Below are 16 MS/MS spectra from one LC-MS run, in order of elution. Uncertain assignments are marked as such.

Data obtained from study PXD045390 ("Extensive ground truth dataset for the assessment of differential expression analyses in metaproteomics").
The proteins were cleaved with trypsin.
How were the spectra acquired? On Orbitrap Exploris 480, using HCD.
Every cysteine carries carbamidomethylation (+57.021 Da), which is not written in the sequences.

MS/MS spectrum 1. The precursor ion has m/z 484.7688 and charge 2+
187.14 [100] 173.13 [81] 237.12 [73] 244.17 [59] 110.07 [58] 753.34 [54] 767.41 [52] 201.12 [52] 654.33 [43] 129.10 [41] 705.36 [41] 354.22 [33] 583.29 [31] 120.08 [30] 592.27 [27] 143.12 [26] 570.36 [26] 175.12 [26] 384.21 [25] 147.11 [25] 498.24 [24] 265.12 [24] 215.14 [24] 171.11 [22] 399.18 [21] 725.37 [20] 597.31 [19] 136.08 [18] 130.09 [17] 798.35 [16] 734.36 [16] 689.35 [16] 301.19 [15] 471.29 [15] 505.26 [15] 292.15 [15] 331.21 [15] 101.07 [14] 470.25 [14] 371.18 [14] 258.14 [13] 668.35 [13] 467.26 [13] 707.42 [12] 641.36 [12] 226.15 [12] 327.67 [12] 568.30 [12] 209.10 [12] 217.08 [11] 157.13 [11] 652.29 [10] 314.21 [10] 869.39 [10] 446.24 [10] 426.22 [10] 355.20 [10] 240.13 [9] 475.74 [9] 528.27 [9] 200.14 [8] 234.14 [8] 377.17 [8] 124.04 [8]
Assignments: 101.07 imm(Q), 110.07 imm(H), 120.08 imm(F), 129.10 y1-18, 130.09 y1-17, 147.11 y1, 226.15 y2-18, 244.17 y2, 354.22 y6(2+), 355.20 y3-17, 399.18 b4, 470.25 a5, 471.29 y4, 498.24 b5, 570.36 y5, 597.31 b6, 707.42 y6, 725.37 b7
Likeliest peptide: GGFHVVQPK
Assignment confidence: 99%
Competing matches: none found
Observed mass: 967.523 Da
Residues the ladder does not order: G1-F3

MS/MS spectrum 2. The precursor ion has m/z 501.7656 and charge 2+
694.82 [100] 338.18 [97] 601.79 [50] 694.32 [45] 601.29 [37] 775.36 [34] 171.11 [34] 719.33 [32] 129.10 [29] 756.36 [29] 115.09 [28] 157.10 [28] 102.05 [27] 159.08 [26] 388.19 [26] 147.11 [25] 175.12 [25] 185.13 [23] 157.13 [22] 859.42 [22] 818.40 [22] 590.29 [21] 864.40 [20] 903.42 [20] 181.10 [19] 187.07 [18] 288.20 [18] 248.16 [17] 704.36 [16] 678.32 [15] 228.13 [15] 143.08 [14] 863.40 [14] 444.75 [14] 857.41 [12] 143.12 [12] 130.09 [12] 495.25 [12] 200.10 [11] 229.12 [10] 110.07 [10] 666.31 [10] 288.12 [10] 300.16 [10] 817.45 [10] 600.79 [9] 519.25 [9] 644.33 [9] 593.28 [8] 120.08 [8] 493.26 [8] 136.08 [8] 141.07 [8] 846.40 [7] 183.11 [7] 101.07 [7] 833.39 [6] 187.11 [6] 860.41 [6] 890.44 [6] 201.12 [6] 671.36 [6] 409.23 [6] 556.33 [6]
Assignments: 102.05 imm(E), 157.13 a2, 175.12 y1, 185.13 b2, 519.25 y5, 590.29 y6, 719.33 y7, 818.40 y8
Likeliest peptide: ALVEASEAGR
Assignment confidence: 90%
Competing matches: none found
Observed mass: 1001.517 Da
Residues the ladder does not order: A1-L2, S6-G9
Likely interfering peptide: VGAPAEAEMK, charge 2, m/z 501.75; its peaks: 147.11 y1, 157.10 b2, 228.13 b3, 775.36 y7, 846.40 y8, 903.42 y9

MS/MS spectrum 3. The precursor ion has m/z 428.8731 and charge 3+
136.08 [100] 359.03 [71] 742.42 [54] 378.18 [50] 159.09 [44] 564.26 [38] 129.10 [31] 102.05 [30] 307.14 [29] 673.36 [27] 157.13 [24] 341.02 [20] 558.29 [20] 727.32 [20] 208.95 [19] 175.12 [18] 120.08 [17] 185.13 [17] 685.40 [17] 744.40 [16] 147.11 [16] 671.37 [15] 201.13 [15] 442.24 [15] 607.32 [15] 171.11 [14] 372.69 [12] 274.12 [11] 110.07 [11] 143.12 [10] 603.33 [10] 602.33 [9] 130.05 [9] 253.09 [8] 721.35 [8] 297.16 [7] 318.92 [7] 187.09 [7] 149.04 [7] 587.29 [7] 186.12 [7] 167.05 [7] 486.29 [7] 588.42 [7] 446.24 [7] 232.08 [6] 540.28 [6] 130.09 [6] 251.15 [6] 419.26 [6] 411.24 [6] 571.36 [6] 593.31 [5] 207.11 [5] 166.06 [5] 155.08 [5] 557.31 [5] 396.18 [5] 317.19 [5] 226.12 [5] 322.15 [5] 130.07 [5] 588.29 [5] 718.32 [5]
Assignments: 102.05 imm(E), 129.10 y1-18, 130.09 y1-17, 136.08 imm(Y), 147.11 y1, 159.09 imm(W), 186.12 b2, 226.12 b3-17, 274.12 y4-17(2+), 307.14 y2, 378.18 y3, 540.28 b6-18, 558.29 b6, 564.26 y4, 721.35 b7, 727.32 y5
Likeliest peptide: GKGSVEYWACK
Assignment confidence: 99%
Competing matches: none found
Observed mass: 1283.597 Da
Residues the ladder does not order: G1-K2, G3-E6

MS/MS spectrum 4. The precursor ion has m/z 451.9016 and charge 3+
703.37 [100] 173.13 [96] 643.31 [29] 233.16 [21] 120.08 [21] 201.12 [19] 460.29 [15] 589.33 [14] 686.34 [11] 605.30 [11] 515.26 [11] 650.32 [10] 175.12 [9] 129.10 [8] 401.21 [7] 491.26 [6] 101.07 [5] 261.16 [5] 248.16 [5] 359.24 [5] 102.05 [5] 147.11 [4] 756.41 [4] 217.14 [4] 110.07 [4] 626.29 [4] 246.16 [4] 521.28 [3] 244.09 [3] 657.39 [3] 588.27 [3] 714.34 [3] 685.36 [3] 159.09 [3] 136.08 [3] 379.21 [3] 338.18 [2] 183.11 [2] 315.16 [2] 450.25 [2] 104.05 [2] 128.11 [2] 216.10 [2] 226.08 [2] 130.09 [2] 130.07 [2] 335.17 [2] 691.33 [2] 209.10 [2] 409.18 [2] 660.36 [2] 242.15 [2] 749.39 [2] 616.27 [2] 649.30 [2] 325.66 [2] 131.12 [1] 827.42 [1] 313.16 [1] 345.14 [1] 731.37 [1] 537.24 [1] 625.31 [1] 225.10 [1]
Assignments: 101.07 imm(Q), 102.05 imm(E), 110.07 imm(H), 129.10 y1-18, 130.09 y1-17, 147.11 y1, 159.09 imm(W), 242.15 b2, 248.16 y2, 325.66 b6(2+), 379.21 b3, 450.25 b4, 491.26 y4, 521.28 b5, 588.27 y5-17, 605.30 y5, 650.32 b6, 749.39 b7
Likeliest peptide: LQHAAEVNGWTK
Assignment confidence: 90%
Competing matches: none found
Observed mass: 1352.683 Da
Residues the ladder does not order: L1-Q2, G9-W10
Likely interfering peptide: SINETLAR, charge 2, m/z 452.25; its peaks: 175.12 y1, 201.12 b2, 246.16 y2, 315.16 b3, 359.24 y3, 460.29 y4, 589.33 y5, 703.37 y6

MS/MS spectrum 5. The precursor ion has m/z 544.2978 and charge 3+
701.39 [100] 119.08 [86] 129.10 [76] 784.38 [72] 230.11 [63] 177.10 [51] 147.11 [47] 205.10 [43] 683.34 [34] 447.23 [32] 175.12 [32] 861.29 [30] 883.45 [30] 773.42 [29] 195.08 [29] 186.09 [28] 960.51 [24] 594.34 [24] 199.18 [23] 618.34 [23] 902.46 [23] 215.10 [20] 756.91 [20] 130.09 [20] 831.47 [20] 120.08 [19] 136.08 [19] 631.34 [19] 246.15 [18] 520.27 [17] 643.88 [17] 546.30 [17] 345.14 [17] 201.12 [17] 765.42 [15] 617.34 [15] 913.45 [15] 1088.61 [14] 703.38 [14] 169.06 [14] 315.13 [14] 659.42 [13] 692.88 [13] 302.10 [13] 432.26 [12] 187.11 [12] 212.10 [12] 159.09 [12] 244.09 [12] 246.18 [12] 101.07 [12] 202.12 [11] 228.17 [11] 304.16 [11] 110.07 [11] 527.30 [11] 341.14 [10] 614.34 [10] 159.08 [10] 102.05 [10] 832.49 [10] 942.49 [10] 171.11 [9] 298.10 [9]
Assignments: 101.07 imm(Q), 102.05 imm(E), 129.10 y1-18, 130.09 y1-17, 147.11 y1, 159.09 imm(W), 202.12 a2, 212.10 b2-18, 228.17 y2-18, 230.11 b2, 246.18 y2, 302.10 internal-EGD, 345.14 b3, 432.26 y3, 594.34 y10(2+), 643.88 y11(2+), 659.42 y5, 692.88 y12-17(2+), 701.39 y12(2+), 756.91 y13-17(2+), 765.42 y13(2+), 831.47 y7, 960.51 y8, 1088.61 y9
Likeliest peptide: TQDVVKEGDKVWVK
Assignment confidence: 99%
Competing matches: none found
Observed mass: 1629.872 Da
Residues the ladder does not order: G8-D9, K10-V11
Likely interfering peptide: ANEAADELVR, charge 2, m/z 544.27; its peaks: 175.12 y1, 186.09 b2, 315.13 b3, 631.34 y5, 773.42 y7, 902.46 y8

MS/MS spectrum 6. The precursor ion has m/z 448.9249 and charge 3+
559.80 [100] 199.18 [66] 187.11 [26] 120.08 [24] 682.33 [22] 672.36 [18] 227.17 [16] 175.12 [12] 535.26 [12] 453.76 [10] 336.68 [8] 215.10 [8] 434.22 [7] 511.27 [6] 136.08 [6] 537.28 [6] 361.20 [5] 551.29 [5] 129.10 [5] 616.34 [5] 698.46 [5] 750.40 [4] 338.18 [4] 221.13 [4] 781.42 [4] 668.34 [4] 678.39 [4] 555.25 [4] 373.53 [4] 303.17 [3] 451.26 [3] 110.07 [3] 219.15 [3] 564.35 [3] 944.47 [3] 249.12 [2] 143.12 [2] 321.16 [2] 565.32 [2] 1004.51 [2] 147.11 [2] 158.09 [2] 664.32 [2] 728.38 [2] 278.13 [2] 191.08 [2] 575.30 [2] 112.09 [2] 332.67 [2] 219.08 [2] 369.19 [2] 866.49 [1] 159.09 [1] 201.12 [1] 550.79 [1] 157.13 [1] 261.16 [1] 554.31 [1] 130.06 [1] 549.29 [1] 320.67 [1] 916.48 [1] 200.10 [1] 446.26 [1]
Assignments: 112.09 imm(R-17), 136.08 imm(Y), 158.09 y1-17, 175.12 y1, 199.18 a2, 227.17 b2, 321.16 y2-17, 338.18 y2, 369.19 internal-PDR, 373.53 y9(3+), 451.26 y3, 453.76 y7(2+), 511.27 y8(2+), 550.79 y9-18(2+), 551.29 y9-17(2+), 559.80 y9(2+), 564.35 y4, 616.34 y10(2+), 668.34 internal-PDRGEL, 750.40 y6, 781.42 b7, 1004.51 y8-17
Likeliest peptide: LLPDRGELLYR
Assignment confidence: 99%
Competing matches: none found
Observed mass: 1343.753 Da
Residues the ladder does not order: G6-E7

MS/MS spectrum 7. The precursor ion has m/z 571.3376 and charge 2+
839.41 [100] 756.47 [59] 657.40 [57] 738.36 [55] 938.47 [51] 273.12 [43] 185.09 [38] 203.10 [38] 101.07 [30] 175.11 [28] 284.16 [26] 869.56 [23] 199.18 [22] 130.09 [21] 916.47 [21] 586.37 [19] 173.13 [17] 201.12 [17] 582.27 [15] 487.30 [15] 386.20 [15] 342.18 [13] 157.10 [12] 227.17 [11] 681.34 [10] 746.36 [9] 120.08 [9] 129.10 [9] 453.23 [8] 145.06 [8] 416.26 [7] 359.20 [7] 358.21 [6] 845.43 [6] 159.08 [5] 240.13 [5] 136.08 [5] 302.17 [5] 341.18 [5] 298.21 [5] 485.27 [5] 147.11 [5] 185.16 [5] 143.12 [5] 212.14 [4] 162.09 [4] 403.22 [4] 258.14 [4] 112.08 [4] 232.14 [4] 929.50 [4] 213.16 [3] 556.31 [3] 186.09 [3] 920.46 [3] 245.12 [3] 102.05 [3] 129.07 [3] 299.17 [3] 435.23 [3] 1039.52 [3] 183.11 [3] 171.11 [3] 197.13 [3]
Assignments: 101.07 imm(Q), 145.06 b2, 232.14 y2, 245.12 a3, 273.12 b3, 299.17 internal-GQI, 358.21 a4, 386.20 b4, 416.26 y4, 485.27 b5, 487.30 y5, 556.31 b6, 586.37 y6, 657.40 y7, 756.47 y8, 869.56 y9
Likeliest peptide: SGQIVAVAALGR
Assignment confidence: 99%
Competing matches: none found
Observed mass: 1140.661 Da
Residues the ladder does not order: S1-G2, A9-L10, G11-R12
Likely interfering peptide: LIAVDAINDAK, charge 2, m/z 571.82; its peaks: 147.11 y1, 227.17 b2, 298.21 b3, 746.36 y7, 845.43 y8, 916.47 y9

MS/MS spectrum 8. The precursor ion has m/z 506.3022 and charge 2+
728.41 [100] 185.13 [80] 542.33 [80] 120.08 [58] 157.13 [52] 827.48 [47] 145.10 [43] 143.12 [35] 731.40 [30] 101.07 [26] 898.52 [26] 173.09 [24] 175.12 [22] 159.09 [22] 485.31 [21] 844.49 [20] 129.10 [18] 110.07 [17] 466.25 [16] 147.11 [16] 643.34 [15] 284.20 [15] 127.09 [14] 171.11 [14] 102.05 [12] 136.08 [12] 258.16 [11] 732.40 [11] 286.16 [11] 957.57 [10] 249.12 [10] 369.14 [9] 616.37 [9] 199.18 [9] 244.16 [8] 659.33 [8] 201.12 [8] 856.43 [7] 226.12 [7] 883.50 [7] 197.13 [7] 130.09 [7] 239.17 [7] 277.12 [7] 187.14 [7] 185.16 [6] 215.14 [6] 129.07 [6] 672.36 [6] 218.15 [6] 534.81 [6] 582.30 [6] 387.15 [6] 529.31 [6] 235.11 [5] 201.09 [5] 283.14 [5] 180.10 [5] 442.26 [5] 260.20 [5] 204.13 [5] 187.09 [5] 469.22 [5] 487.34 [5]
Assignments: 101.07 imm(Q), 129.10 y1-18, 130.09 y1-17, 143.12 internal-AV-28, 147.11 y1, 157.13 a2, 159.09 imm(W), 171.11 internal-AV, 185.13 b2, 226.12 internal-PQ, 258.16 internal-VW-28, 260.20 y2, 283.14 internal-GPQ, 284.20 b3, 286.16 internal-VW, 469.22 internal-WGPQ, 485.31 y4, 542.33 y5, 728.41 y6, 827.48 y7, 898.52 y8
Likeliest peptide: LAVWGPQLK
Assignment confidence: 99%
Competing matches: none found
Observed mass: 1010.590 Da
Residues the ladder does not order: P6-Q7
Likely interfering peptide: TAEEQLIDEALKR, charge 3, m/z 505.94; its peaks: 173.09 b2, 175.12 y1, 487.34 y4, 616.37 y5, 731.40 y6, 844.49 y7, 957.57 y8

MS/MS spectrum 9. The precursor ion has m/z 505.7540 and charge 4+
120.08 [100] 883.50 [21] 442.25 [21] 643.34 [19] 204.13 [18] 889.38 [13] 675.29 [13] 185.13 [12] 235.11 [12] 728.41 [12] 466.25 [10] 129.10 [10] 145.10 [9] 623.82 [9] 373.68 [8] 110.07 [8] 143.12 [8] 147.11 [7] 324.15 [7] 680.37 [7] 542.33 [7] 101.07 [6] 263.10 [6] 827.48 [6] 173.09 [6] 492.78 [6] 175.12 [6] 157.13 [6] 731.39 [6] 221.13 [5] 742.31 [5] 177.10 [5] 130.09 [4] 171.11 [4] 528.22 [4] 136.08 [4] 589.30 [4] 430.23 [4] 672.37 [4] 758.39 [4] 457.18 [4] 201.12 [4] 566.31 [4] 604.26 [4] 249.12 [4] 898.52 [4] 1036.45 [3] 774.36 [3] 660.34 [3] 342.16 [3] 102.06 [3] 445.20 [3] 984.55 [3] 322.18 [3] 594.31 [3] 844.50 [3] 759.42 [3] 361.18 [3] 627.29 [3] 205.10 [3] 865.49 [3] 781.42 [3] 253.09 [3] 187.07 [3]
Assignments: 102.06 imm(E), 110.07 imm(H), 120.08 imm(F), 129.10 y1-18, 130.09 y1-17, 143.12 internal-AV-28, 147.11 y1, 171.11 internal-AV, 177.10 a2, 187.07 internal-DA, 204.13 y2, 205.10 b2, 221.13 internal-FT-28, 235.11 internal-DF-28, 249.12 internal-FT, 253.09 internal-HD, 263.10 internal-DF, 342.16 internal-GFH, 430.23 y4, 442.25 y8(2+), 445.20 b8(2+), 457.18 internal-GFHD, 492.78 y9(2+), 566.31 y10(2+), 604.26 b5, 623.82 y11(2+), 675.29 b6, 680.37 internal-PTRVPE, 774.36 b7, 865.49 y8-18, 883.50 y8, 889.38 b8, 984.55 y9, 1036.45 b9
Likeliest peptide: FGFHDAVDFTPTRVPEGK
Assignment confidence: 99%
Competing matches: none found
Observed mass: 2018.987 Da
Residues the ladder does not order: F1-G2, F3-D5, P11-V14, P15-E16
Likely interfering peptide: LAVWGPQLK, charge 2, m/z 506.30; its peaks: 185.13 b2, 542.33 y5, 728.41 y6, 827.48 y7, 898.52 y8

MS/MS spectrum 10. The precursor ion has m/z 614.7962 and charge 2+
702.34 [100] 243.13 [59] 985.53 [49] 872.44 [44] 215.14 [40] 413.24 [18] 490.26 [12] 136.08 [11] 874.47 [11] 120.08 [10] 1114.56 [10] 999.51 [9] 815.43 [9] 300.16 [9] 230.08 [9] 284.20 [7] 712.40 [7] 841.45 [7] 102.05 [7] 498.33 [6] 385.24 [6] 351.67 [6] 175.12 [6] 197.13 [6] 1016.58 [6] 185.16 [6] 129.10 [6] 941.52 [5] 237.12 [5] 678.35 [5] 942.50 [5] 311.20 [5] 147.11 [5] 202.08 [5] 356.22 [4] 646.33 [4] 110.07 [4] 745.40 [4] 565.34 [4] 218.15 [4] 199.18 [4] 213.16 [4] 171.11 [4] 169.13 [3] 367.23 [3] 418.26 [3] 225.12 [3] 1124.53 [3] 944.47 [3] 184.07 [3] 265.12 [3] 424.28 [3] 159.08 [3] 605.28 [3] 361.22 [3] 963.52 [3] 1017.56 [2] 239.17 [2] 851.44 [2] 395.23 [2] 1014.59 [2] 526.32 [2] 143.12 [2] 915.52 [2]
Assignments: 102.05 imm(E), 120.08 imm(F), 129.10 y1-18, 147.11 y1, 202.08 a2, 218.15 y2, 230.08 b2, 418.26 y4, 565.34 y5, 712.40 y6, 841.45 y7, 999.51 y9
Likeliest peptide: NDGTEFFSIAK
Assignment confidence: 90%
Competing matches: none found
Observed mass: 1227.578 Da
Residues the ladder does not order: N1-D2, G3-T4, S8-I9
Likely interfering peptide: IELGLPDESVR, charge 2, m/z 614.34; its peaks: 175.12 y1, 243.13 b2, 356.22 b3, 361.22 y3, 413.24 b4, 490.26 y4, 526.32 b5, 605.28 y5, 702.34 y6, 815.43 y7, 872.44 y8, 985.53 y9, 1114.56 y10

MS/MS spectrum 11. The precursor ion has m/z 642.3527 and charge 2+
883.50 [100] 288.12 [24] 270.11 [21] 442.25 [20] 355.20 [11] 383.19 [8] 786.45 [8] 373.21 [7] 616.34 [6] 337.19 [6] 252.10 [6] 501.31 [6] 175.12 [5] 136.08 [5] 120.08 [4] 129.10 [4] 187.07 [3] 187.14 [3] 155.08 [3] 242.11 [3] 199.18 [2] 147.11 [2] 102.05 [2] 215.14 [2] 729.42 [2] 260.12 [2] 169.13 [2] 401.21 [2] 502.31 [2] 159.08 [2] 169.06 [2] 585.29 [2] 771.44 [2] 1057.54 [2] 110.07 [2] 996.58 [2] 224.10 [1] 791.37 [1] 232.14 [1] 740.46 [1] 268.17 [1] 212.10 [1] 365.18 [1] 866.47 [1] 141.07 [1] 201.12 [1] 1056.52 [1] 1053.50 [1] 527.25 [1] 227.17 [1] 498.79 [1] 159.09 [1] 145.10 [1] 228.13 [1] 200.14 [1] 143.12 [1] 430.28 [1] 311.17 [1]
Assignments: 102.05 a1, 155.08 internal-PG, 159.08 a2, 169.06 b2-18, 175.12 y1, 187.07 b2, 187.14 internal-TI-28, 215.14 internal-TI, 260.12 a3, 268.17 internal-IPG, 270.11 b3-18, 288.12 b3, 373.21 a4, 383.19 b4-18, 401.21 b4, 430.28 y4, 442.25 y9(2+), 498.79 y10(2+), 501.31 y5, 616.34 y6, 729.42 y7, 786.45 y8, 866.47 y9-17, 883.50 y9, 996.58 y10
Likeliest peptide: EGTIPGIDAAALR
Assignment confidence: 99%
Competing matches: none found
Observed mass: 1282.691 Da
Residues the ladder does not order: E1-G2, A10-L12

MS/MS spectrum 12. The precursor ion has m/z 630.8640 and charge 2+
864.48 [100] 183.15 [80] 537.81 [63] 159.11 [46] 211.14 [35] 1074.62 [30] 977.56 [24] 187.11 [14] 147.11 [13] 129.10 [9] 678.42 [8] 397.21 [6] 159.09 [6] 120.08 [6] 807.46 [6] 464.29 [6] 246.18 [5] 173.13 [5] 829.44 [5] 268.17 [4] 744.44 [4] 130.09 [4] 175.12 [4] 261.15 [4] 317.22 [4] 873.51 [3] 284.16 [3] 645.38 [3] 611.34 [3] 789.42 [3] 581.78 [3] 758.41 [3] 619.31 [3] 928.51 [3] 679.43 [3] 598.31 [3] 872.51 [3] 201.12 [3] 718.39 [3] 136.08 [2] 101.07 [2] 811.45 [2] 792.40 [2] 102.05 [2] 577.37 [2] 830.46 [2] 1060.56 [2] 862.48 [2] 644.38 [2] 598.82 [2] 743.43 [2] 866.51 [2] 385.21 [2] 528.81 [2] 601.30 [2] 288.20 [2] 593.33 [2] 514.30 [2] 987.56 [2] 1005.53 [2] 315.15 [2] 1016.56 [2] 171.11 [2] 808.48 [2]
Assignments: 102.05 imm(E), 120.08 imm(F), 129.10 y1-18, 130.09 y1-17, 147.11 y1, 159.11 a2, 171.11 internal-IG, 183.15 internal-PI-28, 187.11 b2, 211.14 internal-PI, 246.18 y2, 268.17 internal-PIG, 284.16 b3, 317.22 y3, 397.21 internal-PIGE, 464.29 y4, 528.81 y10-18(2+), 537.81 y10(2+), 577.37 y5, 611.34 internal-PIGETI, 678.42 y6, 807.46 y7, 864.48 y8, 977.56 y9, 1074.62 y10
Likeliest peptide: SVPIGETIFAVK
Assignment confidence: 99%
Competing matches: none found
Observed mass: 1259.713 Da
Residues the ladder does not order: S1-V2

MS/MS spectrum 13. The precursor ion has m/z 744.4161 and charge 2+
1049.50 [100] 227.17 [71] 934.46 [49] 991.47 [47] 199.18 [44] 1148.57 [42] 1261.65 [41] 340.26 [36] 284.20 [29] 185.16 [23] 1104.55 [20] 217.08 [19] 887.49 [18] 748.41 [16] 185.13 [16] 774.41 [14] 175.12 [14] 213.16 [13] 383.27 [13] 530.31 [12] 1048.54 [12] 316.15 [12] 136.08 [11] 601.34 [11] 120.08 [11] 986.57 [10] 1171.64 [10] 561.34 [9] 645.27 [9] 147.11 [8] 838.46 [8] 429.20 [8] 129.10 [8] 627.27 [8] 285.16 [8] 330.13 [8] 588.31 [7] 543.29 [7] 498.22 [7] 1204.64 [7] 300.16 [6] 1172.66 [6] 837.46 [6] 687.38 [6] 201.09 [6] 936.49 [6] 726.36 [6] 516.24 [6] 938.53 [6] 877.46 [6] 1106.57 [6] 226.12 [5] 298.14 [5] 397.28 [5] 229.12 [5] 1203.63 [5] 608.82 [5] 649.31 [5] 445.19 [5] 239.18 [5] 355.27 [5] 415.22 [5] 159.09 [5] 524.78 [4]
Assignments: 120.08 imm(F), 175.12 y1, 185.13 internal-AI, 185.16 internal-LV-28, 199.18 a2, 213.16 internal-LV, 227.17 b2, 340.26 b3, 530.31 y5, 601.34 y6, 748.41 y7, 877.46 y8, 887.49 b8, 1049.50 y10, 1148.57 y11, 1261.65 y12
Likeliest peptide: IILVDGEFAGAINR
Assignment confidence: 99%
Competing matches: none found
Observed mass: 1486.818 Da
Residues the ladder does not order: D5-G6, G10-N13

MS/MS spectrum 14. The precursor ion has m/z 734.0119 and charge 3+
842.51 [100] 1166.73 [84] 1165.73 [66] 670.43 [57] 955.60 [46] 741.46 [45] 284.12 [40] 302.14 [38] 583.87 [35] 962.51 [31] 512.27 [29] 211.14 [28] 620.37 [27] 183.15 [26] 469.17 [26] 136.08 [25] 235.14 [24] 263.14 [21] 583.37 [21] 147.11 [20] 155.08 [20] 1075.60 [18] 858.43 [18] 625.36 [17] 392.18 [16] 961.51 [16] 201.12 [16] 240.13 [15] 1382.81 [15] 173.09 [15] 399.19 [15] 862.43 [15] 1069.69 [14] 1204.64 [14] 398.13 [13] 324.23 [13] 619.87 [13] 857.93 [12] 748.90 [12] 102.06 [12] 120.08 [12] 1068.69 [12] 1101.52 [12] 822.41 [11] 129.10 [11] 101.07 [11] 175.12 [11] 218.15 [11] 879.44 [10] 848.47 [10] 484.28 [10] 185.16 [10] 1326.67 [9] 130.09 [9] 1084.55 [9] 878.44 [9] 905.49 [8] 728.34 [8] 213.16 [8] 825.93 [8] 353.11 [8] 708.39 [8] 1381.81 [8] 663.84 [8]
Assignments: 101.07 a1, 102.06 imm(E), 120.08 imm(F), 129.10 y1-18, 130.09 y1-17, 136.08 imm(Y), 147.11 y1, 201.12 y2-17, 218.15 y2, 398.13 b4-17, 469.17 b5-17, 663.84 y11(2+), 728.34 prec-17(3+), 748.90 y13(2+), 822.41 y14(2+), 825.93 y15-64(2+), 857.93 y15(2+), 858.43 y15(2+) iso1, 1084.55 y9, 1326.67 y11
Likeliest peptide: QGDNAAM(+15.99)AVIEFVDRDAYAK
Assignment confidence: 80%
Competing matches: QGDNAAM(+15.99)AVVEFVDRDTFAK [5%]
Another sequence also explains some of the peaks.
Observed mass: 2199.014 Da

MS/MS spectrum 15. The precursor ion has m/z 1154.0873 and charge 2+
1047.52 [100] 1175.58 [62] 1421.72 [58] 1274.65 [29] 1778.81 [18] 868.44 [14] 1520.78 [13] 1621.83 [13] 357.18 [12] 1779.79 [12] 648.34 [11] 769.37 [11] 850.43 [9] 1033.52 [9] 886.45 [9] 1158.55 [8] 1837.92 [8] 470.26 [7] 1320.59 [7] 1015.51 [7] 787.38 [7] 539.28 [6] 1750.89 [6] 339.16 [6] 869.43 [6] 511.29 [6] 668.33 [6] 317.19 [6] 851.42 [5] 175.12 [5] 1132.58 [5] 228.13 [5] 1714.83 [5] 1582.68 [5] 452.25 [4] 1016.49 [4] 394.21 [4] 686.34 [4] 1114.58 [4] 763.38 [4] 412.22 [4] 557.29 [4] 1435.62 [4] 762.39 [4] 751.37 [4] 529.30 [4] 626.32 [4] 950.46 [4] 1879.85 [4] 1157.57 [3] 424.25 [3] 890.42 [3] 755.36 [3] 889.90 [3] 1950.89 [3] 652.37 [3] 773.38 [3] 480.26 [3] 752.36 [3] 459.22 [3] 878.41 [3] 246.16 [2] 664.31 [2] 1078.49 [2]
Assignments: 175.12 y1, 228.13 internal-IN, 246.16 y2, 317.19 y3, 339.16 b3-18, 357.18 b3, 412.22 internal-VQPS, 452.25 b4-18, 470.26 b4, 480.26 y4, 539.28 b5-18, 557.29 b5, 648.34 y6, 668.33 b6-18, 686.34 b6, 762.39 y7, 769.37 b7-18, 787.38 b7, 868.44 b8-18, 869.43 b8-17, 886.45 b8, 950.46 y9, 1015.51 b9-18, 1016.49 b9-17, 1033.52 b9, 1047.52 y10, 1114.58 b10-18, 1132.58 b10, 1157.57 y11-18, 1158.55 y11-17, 1175.58 y11, 1274.65 y12, 1421.72 y13, 1520.78 y14, 1621.83 y15, 1750.89 y16, 1837.92 y17
Likeliest peptide: EINLSETVFVQPSTNPAYAAR
Assignment confidence: 50%
Competing matches: ELNLSETVFVQPSTNPAYAAR [50%]
These differ only by I and L, which have the same mass.
Observed mass: 2306.160 Da
Likely interfering peptide: GVSIATPVFDGANEADVNDM(+15.99)LR, charge 2, m/z 1154.05; its peaks: 529.30 b6, 664.31 y5, 878.41 y7, 1078.49 y9, 1320.59 y12, 1582.68 y14, 1778.81 y16, 1879.85 y17, 1950.89 y18

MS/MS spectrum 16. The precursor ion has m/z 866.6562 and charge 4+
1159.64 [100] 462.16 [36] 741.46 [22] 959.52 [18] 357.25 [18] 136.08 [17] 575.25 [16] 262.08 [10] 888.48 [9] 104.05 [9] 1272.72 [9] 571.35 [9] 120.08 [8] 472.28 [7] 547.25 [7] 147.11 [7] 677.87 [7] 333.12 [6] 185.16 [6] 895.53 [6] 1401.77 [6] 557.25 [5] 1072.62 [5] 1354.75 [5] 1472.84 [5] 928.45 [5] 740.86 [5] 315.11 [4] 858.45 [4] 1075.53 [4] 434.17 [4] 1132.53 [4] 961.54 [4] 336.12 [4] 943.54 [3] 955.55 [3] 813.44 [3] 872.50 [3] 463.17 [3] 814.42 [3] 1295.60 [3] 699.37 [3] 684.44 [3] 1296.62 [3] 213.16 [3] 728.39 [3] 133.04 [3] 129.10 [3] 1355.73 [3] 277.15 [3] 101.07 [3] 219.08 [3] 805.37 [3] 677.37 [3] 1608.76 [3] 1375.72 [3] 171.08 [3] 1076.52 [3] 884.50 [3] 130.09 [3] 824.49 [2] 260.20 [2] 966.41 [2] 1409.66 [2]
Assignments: 101.07 imm(Q), 104.05 imm(M), 120.08 imm(F), 129.10 y1-18, 130.09 y1-17, 136.08 imm(Y), 147.11 y1, 185.16 a2, 213.16 b2, 260.20 y2, 277.15 b5-17(2+), 336.12 internal-YGD, 357.25 y3, 472.28 y4, 571.35 y5, 684.44 y6, 699.37 b6, 740.86 b13(2+), 741.46 y7, 824.49 y8-64, 888.48 y8, 895.53 y9-64, 928.45 b8, 959.52 y9, 1072.62 y10, 1075.53 b9, 1076.52 y20-17(2+), 1132.53 b10, 1295.60 b11, 1375.72 y13, 1409.66 b12, 1608.76 b14
Likeliest peptide: VLDKNEDNFGYNAQTSEYGDMIAM(+15.99)GIVDPLK
Assignment confidence: 95%
Competing matches: none found
Observed mass: 3462.596 Da
Residues the ladder does not order: V1-L2, D3-E6, D7-N8, T15-Y18, G19-M21